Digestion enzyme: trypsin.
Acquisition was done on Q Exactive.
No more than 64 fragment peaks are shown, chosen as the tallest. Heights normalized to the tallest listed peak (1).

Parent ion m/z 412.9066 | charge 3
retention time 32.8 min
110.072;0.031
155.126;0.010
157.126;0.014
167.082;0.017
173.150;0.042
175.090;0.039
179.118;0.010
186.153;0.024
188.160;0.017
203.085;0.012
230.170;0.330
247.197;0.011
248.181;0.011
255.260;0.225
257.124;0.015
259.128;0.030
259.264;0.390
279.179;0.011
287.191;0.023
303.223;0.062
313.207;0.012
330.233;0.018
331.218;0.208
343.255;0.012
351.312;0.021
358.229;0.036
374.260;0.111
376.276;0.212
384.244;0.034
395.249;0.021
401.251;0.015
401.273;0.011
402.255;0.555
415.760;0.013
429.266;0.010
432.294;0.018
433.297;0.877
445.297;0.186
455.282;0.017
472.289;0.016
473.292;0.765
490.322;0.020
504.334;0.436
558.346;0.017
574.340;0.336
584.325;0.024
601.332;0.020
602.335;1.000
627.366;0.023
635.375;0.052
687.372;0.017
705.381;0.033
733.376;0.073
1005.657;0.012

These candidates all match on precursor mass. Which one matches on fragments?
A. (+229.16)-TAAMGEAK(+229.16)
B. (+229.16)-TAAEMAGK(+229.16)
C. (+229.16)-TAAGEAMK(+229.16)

B
The matched b and y ions number 4 for A, 9 for B and 4 for C.

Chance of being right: 0.99
Ions assigned: 602.335: b4, 433.297: y2, 473.292: b3, 402.255: b2, 504.334: y3, 574.340: a4, 230.170: whole tag, 376.276: y1, 331.218: b1, 445.297: a3, 374.260: a2, 733.376: b5, 303.223: a1, 635.375: y4, 175.090: internal-MA-CO, 384.244: b2-H2O, 705.381: a5, 584.325: b4-H2O, 455.282: b3-H2O, 203.085: internal-MA